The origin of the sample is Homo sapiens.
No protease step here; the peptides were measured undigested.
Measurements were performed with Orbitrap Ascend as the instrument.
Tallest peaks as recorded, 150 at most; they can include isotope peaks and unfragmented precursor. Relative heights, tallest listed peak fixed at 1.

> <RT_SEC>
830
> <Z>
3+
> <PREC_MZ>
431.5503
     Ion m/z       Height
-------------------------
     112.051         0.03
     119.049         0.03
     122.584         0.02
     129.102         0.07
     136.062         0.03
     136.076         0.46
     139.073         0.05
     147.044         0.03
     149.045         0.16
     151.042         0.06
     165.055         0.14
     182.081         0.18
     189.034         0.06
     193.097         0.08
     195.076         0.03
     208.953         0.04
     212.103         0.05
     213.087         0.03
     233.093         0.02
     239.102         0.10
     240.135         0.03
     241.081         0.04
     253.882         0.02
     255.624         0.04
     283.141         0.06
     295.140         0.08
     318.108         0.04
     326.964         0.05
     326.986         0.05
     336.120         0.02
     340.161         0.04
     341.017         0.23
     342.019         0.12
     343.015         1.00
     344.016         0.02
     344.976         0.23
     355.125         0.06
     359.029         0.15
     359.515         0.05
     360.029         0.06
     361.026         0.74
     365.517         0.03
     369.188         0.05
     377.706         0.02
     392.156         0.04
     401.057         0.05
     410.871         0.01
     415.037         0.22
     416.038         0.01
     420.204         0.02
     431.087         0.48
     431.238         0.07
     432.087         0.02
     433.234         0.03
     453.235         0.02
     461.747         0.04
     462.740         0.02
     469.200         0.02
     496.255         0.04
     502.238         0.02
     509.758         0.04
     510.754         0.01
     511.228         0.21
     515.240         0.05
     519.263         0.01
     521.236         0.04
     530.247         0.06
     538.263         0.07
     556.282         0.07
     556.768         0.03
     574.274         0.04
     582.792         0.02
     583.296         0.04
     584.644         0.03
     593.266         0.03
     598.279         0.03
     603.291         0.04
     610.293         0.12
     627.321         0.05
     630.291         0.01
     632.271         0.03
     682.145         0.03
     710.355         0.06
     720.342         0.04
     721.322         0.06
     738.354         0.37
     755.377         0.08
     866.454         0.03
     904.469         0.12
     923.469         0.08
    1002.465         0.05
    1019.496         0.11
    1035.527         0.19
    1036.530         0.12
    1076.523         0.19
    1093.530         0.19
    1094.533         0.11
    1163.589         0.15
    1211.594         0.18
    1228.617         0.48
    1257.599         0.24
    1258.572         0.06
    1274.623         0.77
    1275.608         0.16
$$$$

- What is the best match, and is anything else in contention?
  QENRVQKGNGY
Confidence: 0.99

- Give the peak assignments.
  y1 at 182.081, y2 at 239.102, y5 at 538.263, y9 at 1035.527, y10^2 at 582.792, b5 at 627.321, b6 at 755.377, b10^2 at 556.282, y3-NH3 at 336.120, y4-H2O at 392.156, y5-NH3 at 521.236, y8-NH3 at 904.469, y9-NH3^2 at 509.758, y10-NH3^2 at 574.274, b2-NH3 at 241.081, b3-NH3 at 355.125, b4-NH3 at 511.228, b4-H2O^2 at 255.624, b5-NH3 at 610.293, b6-NH3 at 738.354, b6-H2O^2 at 369.188, b7-NH3 at 866.454, b7-H2O^2 at 433.234, b8-NH3 at 923.469, b8-H2O^2 at 461.747, b9-NH3^2 at 519.263, Imm-Y at 136.076, y9 iso1 at 1036.530